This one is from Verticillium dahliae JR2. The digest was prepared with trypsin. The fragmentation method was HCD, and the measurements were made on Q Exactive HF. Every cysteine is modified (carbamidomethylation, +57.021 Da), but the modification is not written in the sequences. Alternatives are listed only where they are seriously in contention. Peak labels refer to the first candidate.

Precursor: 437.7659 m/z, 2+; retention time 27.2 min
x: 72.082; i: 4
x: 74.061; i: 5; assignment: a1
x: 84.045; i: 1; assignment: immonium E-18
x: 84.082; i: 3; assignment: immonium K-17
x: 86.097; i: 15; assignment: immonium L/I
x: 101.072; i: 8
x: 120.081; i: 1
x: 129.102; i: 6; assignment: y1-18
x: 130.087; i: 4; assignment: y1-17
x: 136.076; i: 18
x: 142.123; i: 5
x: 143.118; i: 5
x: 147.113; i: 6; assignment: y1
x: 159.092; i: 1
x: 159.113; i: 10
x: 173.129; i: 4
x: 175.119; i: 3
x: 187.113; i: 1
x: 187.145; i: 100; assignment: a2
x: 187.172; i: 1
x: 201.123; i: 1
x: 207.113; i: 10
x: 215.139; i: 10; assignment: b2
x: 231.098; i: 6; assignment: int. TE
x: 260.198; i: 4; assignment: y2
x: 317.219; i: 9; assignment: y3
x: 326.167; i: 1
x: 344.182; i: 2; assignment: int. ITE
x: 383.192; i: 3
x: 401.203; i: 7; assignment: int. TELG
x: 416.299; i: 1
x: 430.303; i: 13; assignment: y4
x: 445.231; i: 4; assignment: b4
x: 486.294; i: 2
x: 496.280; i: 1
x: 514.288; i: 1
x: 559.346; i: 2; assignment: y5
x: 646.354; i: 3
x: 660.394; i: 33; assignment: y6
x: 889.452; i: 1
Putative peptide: TITELGLK, high, 99%
Modifications: none
Elemental formula: C39H71N9O13
Precursor error: +0.1 ppm
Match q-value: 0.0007
From protein: alanine--glyoxylate transaminase (BJF96_g6233, A0A2J8C0Q0)